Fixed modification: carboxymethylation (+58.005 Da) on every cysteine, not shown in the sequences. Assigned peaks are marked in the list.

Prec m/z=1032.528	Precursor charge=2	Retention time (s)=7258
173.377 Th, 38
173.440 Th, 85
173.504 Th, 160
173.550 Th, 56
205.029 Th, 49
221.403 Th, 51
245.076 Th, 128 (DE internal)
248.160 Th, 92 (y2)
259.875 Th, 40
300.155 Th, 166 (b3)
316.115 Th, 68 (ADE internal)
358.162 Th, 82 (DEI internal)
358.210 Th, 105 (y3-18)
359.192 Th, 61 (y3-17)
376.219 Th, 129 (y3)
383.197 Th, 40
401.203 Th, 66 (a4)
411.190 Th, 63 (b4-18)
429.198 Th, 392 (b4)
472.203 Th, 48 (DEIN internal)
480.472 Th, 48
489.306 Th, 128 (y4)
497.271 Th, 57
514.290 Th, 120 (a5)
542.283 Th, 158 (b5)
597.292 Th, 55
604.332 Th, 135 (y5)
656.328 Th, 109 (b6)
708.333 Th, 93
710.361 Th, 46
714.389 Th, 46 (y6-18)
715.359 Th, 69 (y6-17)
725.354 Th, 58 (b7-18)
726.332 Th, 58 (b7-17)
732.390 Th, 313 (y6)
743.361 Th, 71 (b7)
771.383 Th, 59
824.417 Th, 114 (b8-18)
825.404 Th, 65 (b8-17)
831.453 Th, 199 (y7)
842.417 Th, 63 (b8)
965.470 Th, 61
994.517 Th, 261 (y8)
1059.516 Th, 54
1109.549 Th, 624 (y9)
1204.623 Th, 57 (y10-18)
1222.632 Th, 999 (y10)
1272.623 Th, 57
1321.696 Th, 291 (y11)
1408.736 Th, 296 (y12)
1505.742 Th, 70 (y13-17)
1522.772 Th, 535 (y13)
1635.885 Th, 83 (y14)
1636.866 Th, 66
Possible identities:
1) LADEINSVIDYVQDIQTK (high, 99%)
Mods: none
Chemical formula: C90H146N22O33
Calculated mass: 2063.0423 Da
Backbone bonds with an ion: 14 of 17
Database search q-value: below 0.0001
Precursor neutral mass: 2063.041 Da
Residues whose order the peaks leave open: L1-D3, T17-K18

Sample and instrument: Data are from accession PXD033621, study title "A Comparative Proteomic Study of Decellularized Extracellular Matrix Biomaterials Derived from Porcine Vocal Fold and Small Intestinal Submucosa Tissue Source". In terms of species, the sample is from Sus scrofa. Sample details: material: vocal fold; treatment: native (not decellularized). The enzyme used for digestion was trypsin. The mass spectrometer was Orbitrap Fusion.